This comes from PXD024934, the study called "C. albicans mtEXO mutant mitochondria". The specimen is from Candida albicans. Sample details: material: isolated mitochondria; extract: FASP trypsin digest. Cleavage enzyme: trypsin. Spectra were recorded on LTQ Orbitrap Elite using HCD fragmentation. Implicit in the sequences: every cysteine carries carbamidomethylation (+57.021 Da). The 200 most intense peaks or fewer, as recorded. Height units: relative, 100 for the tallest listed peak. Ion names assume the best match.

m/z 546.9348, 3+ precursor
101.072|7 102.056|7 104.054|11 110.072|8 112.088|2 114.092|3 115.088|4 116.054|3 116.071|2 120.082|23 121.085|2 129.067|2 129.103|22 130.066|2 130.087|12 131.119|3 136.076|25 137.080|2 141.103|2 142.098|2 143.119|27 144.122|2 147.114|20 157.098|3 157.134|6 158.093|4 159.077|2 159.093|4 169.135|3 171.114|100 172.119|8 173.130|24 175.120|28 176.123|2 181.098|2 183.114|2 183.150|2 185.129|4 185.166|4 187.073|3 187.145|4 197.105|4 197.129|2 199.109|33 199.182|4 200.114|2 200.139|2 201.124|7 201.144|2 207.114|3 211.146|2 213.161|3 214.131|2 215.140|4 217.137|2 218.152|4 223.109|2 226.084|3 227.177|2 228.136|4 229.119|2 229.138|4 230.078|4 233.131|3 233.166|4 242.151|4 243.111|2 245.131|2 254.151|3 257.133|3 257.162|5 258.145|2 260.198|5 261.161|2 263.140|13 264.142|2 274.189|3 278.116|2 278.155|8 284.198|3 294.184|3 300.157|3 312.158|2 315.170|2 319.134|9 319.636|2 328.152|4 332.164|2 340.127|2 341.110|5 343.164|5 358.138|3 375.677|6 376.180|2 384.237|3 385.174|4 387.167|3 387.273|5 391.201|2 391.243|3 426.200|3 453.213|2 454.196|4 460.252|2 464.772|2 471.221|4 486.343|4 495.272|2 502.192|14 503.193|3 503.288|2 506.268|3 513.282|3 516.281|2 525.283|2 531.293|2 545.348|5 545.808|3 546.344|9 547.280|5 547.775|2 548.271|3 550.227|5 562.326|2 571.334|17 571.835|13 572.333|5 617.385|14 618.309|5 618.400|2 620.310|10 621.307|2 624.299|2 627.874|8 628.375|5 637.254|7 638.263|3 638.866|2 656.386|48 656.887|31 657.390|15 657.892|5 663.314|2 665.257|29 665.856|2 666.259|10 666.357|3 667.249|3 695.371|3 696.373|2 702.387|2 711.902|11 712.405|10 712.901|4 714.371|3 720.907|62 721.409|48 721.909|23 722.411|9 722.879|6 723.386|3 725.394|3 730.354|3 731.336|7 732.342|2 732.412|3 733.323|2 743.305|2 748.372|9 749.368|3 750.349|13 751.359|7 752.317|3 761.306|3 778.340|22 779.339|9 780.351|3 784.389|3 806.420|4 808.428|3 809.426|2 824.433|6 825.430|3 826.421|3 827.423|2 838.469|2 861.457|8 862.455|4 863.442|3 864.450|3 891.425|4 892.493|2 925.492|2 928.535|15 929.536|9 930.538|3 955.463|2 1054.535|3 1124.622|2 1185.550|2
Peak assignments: y1 +K (147.114), y2 +M (278.155), y3 +L (391.243), y4 +D (506.268), y5 +N (620.310), y6 +Q (748.372), y7 +L (861.457), b3 +DDR (387.167), b4 +D (502.192), b5 +Y (665.257), b6 +I (778.340), b7 +L (891.425), y1-H2O (129.103), y1-NH3 (130.087), y6-H2O (730.354), y10-NH3²⁺ (618.309), a6 (750.349), int(NDL) (343.164), int(QND) (358.138), int(LQND) (471.221), int(DRDY) (550.227), immonium Q (101.072), immonium M (104.054), immonium R-NH3 (112.088), immonium Y (136.076), immonium Y isotope (137.080), b4 isotope (503.193), y5 isotope (621.307), b5 isotope (666.259), a6 isotope (751.359), b6 isotope (779.339), y7 isotope (862.455)
Peptide: DDRDYILQNDLMK
How sure: confident
Molecular formula: C69H111N19O25S; Calculated monoisotopic mass: 1637.7719 Da; Share of listed intensity explained: 22%; Backbone bonds with an ion: 10 of 12; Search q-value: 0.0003; Source protein: Proteasome regulatory particle base subunit (RPT4, Q5A6S2); Location: 396-408; Observed mass: 1637.783 Da